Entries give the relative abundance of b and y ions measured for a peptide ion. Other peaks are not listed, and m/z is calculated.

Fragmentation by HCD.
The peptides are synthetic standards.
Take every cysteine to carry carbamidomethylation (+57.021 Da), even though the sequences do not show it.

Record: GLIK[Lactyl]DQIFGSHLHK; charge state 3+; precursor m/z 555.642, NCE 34
[147.113,31] <y1>
[171.113,35] <b2>
[284.172,30] <y2>
[284.197,8] <b3>
[311.177,4] <y5^2>
[339.688,4] <y6^2>
[397.256,12] <y3>
[413.222,12] <y7^2>
[484.313,4] <b4>
[533.793,3] <y9^2>
[534.315,11] <y4>
[591.307,12] <y10^2>
[599.340,3] <b5>
[621.347,7] <y5>
[678.368,62] <y6>
[691.365,41] <y11^2>
[691.377,41] <b12^2>
[727.398,5] <b6>
[747.907,15] <y12^2>
[825.437,100] <y7>
[938.521,31] <y8>
[1066.579,12] <y9>
[1181.606,32] <y10>

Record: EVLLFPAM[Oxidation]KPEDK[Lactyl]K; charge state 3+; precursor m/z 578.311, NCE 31
[147.113,32] <y1>
[229.118,38] <b2>
[342.202,23] <b3>
[347.229,53] <y2>
[408.727,1] <y6^2>
[455.286,5] <b4>
[462.256,5] <y3>
[482.244,1] <y7^2>
[517.763,16] <y8^2>
[566.289,100] <y9^2>
[591.298,2] <y4>
[639.824,41] <y10^2>
[688.351,41] <y5>
[696.366,5] <y11^2>
[752.908,3] <y12^2>
[770.445,1] <b7>
[802.442,2] <y13^2>
[816.446,8] <y6>
[1034.519,1] <y8>
[1131.571,9] <y9>
[1278.640,1] <y10>

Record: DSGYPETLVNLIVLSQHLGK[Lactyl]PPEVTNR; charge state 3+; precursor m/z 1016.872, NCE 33
[175.119,33] <y1>
[203.066,9] <b2>
[260.088,29] <b3>
[489.278,11] <y4>
[812.426,100] <y7>
[1313.732,57] <y23^2>

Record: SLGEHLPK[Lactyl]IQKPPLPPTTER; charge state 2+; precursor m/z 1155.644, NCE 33
[175.119,43] <y1>
[524.246,62] <b5>
[637.330,53] <b6>
[700.362,40] <y6>
[1007.552,100] <y9>
[1263.706,32] <y11>
[1673.958,55] <y14>

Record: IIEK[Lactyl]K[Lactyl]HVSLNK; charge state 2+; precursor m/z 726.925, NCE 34
[147.113,66] <y1>
[227.175,44] <b2>
[261.156,47] <y2>
[356.218,8] <b3>
[374.240,14] <y3>
[449.261,5] <y7^2>
[461.272,53] <y4>
[549.319,22] <y8^2>
[556.334,11] <b4>
[560.340,26] <y5>
[613.841,28] <y9^2>
[670.383,37] <y10^2>
[697.399,52] <y6>
[756.450,9] <b5>
[893.509,28] <b6>
[897.515,45] <y7>
[992.578,28] <b7>
[1079.609,20] <b8>
[1097.631,44] <y8>
[1192.694,7] <b9>
[1226.674,100] <y9>
[1306.737,11] <b10>
[1339.758,8] <y10>